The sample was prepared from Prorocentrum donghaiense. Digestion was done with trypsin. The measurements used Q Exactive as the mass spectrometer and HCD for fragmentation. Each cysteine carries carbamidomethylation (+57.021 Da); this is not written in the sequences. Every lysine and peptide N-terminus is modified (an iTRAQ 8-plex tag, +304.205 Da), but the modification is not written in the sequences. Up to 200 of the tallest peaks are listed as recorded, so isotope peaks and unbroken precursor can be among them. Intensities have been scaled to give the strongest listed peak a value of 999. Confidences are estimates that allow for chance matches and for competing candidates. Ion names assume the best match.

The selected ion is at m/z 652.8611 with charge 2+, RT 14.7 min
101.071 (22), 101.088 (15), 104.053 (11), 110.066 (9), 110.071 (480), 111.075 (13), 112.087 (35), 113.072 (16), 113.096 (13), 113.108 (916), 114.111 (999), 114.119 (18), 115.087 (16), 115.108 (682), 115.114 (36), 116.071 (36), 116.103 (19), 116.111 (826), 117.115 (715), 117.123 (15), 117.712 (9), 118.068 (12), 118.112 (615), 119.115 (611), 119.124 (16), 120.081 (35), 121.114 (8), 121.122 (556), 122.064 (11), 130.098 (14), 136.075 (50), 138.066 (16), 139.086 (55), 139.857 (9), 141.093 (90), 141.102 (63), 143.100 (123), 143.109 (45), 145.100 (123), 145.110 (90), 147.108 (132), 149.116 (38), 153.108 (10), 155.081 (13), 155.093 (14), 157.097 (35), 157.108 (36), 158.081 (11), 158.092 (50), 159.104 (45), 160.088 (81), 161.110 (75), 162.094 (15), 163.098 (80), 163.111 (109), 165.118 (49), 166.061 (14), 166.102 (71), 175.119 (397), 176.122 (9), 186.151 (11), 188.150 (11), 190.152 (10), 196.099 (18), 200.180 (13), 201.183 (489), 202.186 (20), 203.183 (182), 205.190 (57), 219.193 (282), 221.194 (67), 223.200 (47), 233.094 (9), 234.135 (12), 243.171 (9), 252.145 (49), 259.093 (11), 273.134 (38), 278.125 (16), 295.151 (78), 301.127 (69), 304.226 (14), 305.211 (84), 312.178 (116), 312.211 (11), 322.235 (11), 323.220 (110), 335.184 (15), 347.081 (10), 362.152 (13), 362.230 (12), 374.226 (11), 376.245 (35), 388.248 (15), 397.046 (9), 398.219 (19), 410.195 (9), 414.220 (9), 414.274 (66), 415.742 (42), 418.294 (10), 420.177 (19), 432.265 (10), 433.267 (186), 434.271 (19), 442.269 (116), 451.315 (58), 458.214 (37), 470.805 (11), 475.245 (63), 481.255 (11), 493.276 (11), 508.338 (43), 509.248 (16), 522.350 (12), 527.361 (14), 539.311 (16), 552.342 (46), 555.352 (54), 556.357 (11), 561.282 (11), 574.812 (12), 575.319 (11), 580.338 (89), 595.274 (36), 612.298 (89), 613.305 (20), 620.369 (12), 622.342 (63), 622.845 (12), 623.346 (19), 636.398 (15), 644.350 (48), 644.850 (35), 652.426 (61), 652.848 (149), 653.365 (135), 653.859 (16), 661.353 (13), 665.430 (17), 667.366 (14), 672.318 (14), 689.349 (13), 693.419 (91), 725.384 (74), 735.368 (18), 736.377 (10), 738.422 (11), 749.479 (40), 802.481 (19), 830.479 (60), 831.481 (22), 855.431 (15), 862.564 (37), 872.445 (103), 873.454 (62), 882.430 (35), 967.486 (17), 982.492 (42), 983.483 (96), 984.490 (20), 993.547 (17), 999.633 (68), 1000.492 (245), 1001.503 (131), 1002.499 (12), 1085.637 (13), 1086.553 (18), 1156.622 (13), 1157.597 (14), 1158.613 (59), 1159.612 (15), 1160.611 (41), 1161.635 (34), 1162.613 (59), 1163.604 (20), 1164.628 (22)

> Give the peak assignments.
y_1 +R 175.119 | y_2 +H 312.178 | y_3 +Y 475.245 | y_4 +H 612.298 | y_5 +L 725.384 | y_6 +F 872.445 | b_1 +Q 433.267 | b_2 +F 580.338 | b_3 +L 693.419 | b_4 +H 830.479 | b_4^2+ 415.742 | b_5 +Y 993.547 | y_1-H2O 157.108 | y_1-NH3 158.092 | y_2-NH3 295.151 | y_3-NH3 458.214 | y_4-NH3 595.274 | y_6-NH3 855.431 | a_2 552.342 | a_3 665.430 | a_4 802.481 | precursor-NH3^2+ 644.350 | int(FLH) 398.219 | int(FLHY) 561.282 | imm Q 101.071 | imm H 110.071 | imm R-NH3 112.087 | imm Y 136.075 | intact tag 305.211 | reporter 113.108 | reporter 114.111 | reporter 114.119 | reporter 115.108 | reporter 115.114 | reporter 116.103 | reporter 116.111 | reporter 117.115 | reporter 118.112 | reporter 119.115 | reporter 121.114 | reporter 121.122 | imm H iso1 111.075 | y_1 iso1 176.122 | b_1 iso1 434.271 | y_4 iso1 613.305 | precursor-NH3^2+ iso1 644.850 | b_4 iso1 831.481 | y_6 iso1 873.454

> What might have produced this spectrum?
QFLHYHR [0.99]

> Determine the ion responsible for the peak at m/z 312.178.
m/z 312.178 is y_2: the last 2 residues (HR), charge 1+.

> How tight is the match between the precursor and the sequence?
m/z calculated: 652.8619. Resulting error: -1.2 ppm.

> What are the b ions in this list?
b1, b2, b3, b4 and b5.

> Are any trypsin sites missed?
No site was missed.